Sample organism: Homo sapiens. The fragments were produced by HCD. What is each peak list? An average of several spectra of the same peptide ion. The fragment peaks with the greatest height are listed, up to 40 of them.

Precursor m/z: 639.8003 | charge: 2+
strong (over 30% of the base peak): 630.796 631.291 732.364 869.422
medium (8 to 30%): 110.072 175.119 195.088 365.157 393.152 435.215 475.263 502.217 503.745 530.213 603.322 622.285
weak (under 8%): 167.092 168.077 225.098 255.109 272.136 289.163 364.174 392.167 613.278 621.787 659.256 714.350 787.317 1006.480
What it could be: {"QGSHHEQSVNR": 0.99}
Elemental formula: C50H79N21O19; Monoisotopic mass: 1277.5861 Da; Species: Homo sapiens
Assignments: {"110.072": "immonium H", "168.077": "b2-H2O", "175.119": "y1", "225.098": "internal-SH", "255.109": "b3-H2O", "272.136": "y2-NH3", "289.163": "y2", "392.167": "b4-H2O", "393.152": "b4-NH3", "435.215": "y7(2+)", "475.263": "y4", "503.745": "y8(2+)", "530.213": "b5-NH3", "603.322": "y5", "630.796": "parent-H2O(2+)", "631.291": "parent-NH3(2+)", "659.256": "b6-NH3", "714.350": "y6-H2O", "732.364": "y6", "787.317": "b7-NH3", "869.422": "y7", "1006.480": "y8"}